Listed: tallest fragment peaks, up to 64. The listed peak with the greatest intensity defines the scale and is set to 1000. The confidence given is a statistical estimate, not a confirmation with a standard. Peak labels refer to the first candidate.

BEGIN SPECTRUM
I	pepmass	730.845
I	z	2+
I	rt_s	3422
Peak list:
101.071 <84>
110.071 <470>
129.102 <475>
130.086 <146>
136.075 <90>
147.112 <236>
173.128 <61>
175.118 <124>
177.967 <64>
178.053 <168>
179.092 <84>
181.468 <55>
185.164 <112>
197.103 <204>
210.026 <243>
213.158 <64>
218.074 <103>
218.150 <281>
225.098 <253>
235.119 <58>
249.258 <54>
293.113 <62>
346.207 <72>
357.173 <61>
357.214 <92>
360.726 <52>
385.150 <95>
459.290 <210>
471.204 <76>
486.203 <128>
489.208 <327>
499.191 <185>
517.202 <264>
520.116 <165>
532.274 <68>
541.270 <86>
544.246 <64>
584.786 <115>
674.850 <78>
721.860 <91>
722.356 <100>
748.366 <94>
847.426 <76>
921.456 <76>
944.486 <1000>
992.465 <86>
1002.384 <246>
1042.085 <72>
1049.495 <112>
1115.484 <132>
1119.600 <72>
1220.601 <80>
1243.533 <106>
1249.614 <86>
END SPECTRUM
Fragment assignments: 147.11 y1, 218.15 y2, 346.21 y3, 459.29 y4, 748.37 y7, 847.43 y8, 944.49 y9, 541.27 y10 2+, 584.79 y11 2+, 293.11 b2, 517.20 b4, 357.17 b6 2+, 1002.38 b9, 1115.48 b10, 1243.53 b11, 129.10 y1-H2O, 130.09 y1-NH3, 532.27 y10-H2O 2+, 499.19 b4-H2O, 489.21 a4, 197.10 internal SH-CO, 225.10 internal SH, 235.12 internal HP, 486.20 internal PVCAD, 101.07 imm Q, 110.07 imm H, 136.08 imm Y
What it could be:
  YESHPVCADLQAK (prob. 0.99)
Elemental formula: C63H97N17O21S
Theoretical neutral mass: 1459.6766 Da
Intensity explained: 69%
Cleavages seen: 9 of 12
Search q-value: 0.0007
Taxon: Homo sapiens
Residues the ladder does not order: Y1-E2, C7-D9

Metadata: The study covers Homo sapiens and Mus musculus. The proteins underwent trypsin digestion. Instrument for these spectra: Q Exactive.